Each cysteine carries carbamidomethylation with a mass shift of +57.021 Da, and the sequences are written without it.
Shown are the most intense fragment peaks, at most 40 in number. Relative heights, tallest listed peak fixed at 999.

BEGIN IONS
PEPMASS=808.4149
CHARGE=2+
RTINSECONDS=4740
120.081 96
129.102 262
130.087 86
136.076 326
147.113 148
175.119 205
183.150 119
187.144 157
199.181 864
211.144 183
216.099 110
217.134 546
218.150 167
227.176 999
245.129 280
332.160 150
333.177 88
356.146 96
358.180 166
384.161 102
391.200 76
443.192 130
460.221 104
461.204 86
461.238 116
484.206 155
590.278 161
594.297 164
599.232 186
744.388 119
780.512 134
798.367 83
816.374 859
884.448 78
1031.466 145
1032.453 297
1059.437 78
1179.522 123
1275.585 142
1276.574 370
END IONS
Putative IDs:
1. LLLPFSQ(deam)PEEQDAK | 0.99
Molecular formula: C73H114N16O25 | Calculated monoisotopic mass: 1614.8141 Da | Precursor error: +0.7 ppm | Bonds covered: 10 of 13 | Taxon: Homo sapiens | Measured neutral mass: 1614.815 Da
Fragment matches: 120.081 imm F | 129.102 y1-H2O | 130.087 y1-NH3 | 147.113 y1 | 183.150 int(LP-CO) | 199.181 a2 | 211.144 int(LP) | 217.134 int(PF-CO) | 218.150 y2 | 227.176 b2 | 245.129 int(PF) | 332.160 int(PFS) | 333.177 y3 | 356.146 int(Q(deam)PE) | 461.204 int(PFSQ(deam)) | 461.238 y4 | 484.206 int(PEEQ) | 590.278 y5 | 599.232 int(PEEQD) | 798.367 y7-H2O | 816.374 y7 | 1032.453 y9 | 1179.522 y10 | 1276.574 y11

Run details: Taxonomy: Homo sapiens. Sample details: clinical group: histologically normal; time: fetal; material: liver; extract: basic reversed-phase peptide fractionation; method: basic reversed-phase fractionation, LTQ Orbitrap Elite; fraction: 02. For these spectra the fragmentation method was HCD.